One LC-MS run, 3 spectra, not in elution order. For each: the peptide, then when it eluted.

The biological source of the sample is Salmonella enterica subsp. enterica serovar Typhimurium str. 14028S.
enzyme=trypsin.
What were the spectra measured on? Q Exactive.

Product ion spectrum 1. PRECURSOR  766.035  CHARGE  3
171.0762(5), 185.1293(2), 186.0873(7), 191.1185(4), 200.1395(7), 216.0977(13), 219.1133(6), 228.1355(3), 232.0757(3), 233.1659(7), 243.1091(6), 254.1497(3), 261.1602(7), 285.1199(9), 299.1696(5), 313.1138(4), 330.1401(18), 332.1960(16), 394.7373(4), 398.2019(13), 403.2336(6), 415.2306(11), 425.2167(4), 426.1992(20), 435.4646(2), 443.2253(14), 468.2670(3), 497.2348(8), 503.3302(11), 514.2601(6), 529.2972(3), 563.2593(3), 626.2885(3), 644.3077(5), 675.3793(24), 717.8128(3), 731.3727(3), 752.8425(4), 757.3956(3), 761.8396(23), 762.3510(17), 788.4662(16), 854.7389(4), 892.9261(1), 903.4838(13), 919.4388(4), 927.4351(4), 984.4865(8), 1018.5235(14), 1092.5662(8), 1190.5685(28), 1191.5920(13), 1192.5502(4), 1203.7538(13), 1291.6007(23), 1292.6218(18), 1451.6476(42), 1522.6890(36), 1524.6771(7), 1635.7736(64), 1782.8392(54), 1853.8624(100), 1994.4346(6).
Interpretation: SGANIAFIAC[Carbamidomethyl]TGDDDIGDSIRK
Match probability: 0.99
Competing matches: n/a
Peaks accounted for: 185.13 = IA internal, 186.09 = AN internal, 191.12 = AF-CO internal, 200.14 = y3-NH3²⁺, 216.10 = b3, 219.11 = AF internal, 228.14 = NI internal, 232.08 = AC[Carbamidomethyl] internal, 233.17 = FI-CO internal, 243.11 = GAN internal, 261.16 = FI internal, 299.17 = ANI internal, 313.11 = b4-NH3, 330.14 = b4, 332.20 = IAF internal, 394.74 = y7²⁺, 403.23 = AFIA internal, 415.23 = a5, 425.22 = b5-H2O, 426.20 = b5-NH3, 443.23 = b5, 497.23 = b6-NH3, 503.33 = y4, 514.26 = b6, 644.31 = b7-NH3, 675.38 = y6, 717.81 = y13-NH3²⁺, 752.84 = y14-H2O²⁺, 757.40 = b8-NH3, 761.84 = y14²⁺, 788.47 = y7, 903.48 = y8, 927.44 = y17²⁺, 1018.52 = y9, 1190.57 = y11, 1291.60 = y12, 1451.65 = y13, 1522.69 = y14, 1635.77 = y15, 1782.84 = y16, 1853.86 = y17
Retention time: 94.4 min

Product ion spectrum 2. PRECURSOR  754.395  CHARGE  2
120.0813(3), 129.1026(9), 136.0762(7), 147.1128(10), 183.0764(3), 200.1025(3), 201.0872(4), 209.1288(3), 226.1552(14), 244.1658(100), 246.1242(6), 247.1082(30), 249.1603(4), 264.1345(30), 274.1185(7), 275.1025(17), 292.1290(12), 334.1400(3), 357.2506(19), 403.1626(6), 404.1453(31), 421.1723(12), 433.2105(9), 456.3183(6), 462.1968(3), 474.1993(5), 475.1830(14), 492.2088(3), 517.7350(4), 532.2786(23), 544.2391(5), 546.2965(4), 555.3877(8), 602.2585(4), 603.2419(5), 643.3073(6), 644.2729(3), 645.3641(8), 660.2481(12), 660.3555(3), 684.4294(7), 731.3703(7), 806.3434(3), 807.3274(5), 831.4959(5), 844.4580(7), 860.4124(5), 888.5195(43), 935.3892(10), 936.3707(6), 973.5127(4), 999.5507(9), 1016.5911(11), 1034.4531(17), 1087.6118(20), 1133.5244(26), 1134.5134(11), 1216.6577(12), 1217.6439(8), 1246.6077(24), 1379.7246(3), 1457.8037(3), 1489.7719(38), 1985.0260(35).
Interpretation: QYEAQGFEVVIPK
Match probability: 0.99
Competing matches: n/a
Peaks accounted for: 120.08 = imm. F, 129.10 = y1-H2O, 136.08 = imm. Y, 147.11 = y1, 183.08 = EA-H2O internal, 200.10 = AQ internal, 201.09 = EA internal, 226.16 = y2-H2O, 244.17 = y2, 264.13 = a2, 274.12 = b2-H2O, 275.10 = b2-NH3, 292.13 = b2, 334.14 = GFE internal, 357.25 = y3, 403.16 = b3-H2O, 404.15 = b3-NH3, 421.17 = b3, 433.21 = GFEV internal, 456.32 = y4, 462.20 = QGFE internal, 474.20 = b4-H2O, 475.18 = b4-NH3, 492.21 = b4, 555.39 = y5, 602.26 = b5-H2O, 603.24 = b5-NH3, 684.43 = y6, 806.34 = b7-H2O, 807.33 = b7-NH3, 831.50 = y7, 888.52 = y8, 935.39 = b8-H2O, 936.37 = b8-NH3, 999.55 = y9-NH3, 1034.45 = b9-H2O, 1087.61 = y10, 1133.52 = b10-H2O, 1134.51 = b10-NH3, 1216.66 = y11, 1246.61 = b11-H2O, 1379.72 = y12
Retention time: 96.6 min

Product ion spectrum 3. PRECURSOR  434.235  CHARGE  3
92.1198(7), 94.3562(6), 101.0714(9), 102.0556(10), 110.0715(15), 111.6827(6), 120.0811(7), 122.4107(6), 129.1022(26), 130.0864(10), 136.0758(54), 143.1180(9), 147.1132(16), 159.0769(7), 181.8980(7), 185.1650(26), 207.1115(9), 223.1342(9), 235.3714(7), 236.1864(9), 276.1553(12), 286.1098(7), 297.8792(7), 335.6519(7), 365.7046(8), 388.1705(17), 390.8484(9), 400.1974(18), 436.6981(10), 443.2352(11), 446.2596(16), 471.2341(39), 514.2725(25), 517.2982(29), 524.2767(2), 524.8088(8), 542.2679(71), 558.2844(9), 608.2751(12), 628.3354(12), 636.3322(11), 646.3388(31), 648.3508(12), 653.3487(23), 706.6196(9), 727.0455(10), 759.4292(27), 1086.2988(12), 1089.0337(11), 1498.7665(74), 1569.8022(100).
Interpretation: RDQAAIEAGIEK
Match probability: 0.99
Competing matches: n/a
Peaks accounted for: 101.07 = imm. Q, 102.06 = imm. E, 129.10 = y1-H2O, 130.09 = y1-NH3, 147.11 = y1, 276.16 = y2, 400.20 = b3, 443.24 = a4, 446.26 = y4, 471.23 = b4, 514.27 = a5, 517.30 = y5, 542.27 = b5, 628.34 = y6-H2O, 646.34 = y6, 759.43 = y7
Retention time: 43.3 min